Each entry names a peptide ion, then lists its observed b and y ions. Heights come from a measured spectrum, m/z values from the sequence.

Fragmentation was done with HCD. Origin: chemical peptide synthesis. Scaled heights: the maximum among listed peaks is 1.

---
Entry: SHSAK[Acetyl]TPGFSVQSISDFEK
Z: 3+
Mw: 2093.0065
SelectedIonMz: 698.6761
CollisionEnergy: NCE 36
mass_to_charge: [147.113, 225.098, 276.155, 327.664, 383.167, 423.224, 538.251, 553.273, 625.283, 654.321, 738.367, 808.395, 825.399, 935.465, 953.457, 955.463, 1042.495, 1052.526, 1139.558]
height: [0.51, 0.49, 0.09, 0.07, 0.09, 0.43, 0.24, 0.53, 0.90, 1.00, 0.44, 0.44, 0.71, 0.12, 0.37, 0.10, 0.20, 0.24, 0.27]
annotation: ["y1", "b2", "y2", "b6^2", "b4", "y3", "y4", "b5", "y5", "b6", "y6", "b8", "y7", "y17^2", "y8", "b9", "b10", "y9", "y10"]

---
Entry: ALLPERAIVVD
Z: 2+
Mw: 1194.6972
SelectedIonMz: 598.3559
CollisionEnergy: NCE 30
mass_to_charge: [134.045, 185.128, 233.113, 298.213, 332.182, 340.708, 376.227, 432.769, 449.753, 482.303, 506.295, 672.404, 680.409, 751.446, 801.446, 864.530, 898.499, 963.599, 1011.583, 1062.667]
height: [0.05, 0.58, 0.32, 0.14, 0.02, 0.02, 0.04, 0.05, 0.14, 0.02, 0.02, 0.02, 0.06, 0.06, 0.02, 0.22, 1.00, 0.51, 0.13, 0.02]
annotation: ["y1", "b2", "y2", "b3", "y3", "b6^2", "b7^2", "b8^2", "y8^2", "b9^2", "y9^2", "y6", "b6", "b7", "y7", "b8", "y8", "b9", "y9", "b10"]

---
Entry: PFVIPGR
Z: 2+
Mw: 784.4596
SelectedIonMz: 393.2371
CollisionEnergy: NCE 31
mass_to_charge: [175.119, 232.140, 245.128, 329.193, 344.197, 442.277, 541.346, 688.414]
height: [0.29, 0.03, 0.52, 0.58, 0.17, 0.45, 1.00, 0.94]
annotation: ["y1", "y2", "b2", "y3", "b3", "y4", "y5", "y6"]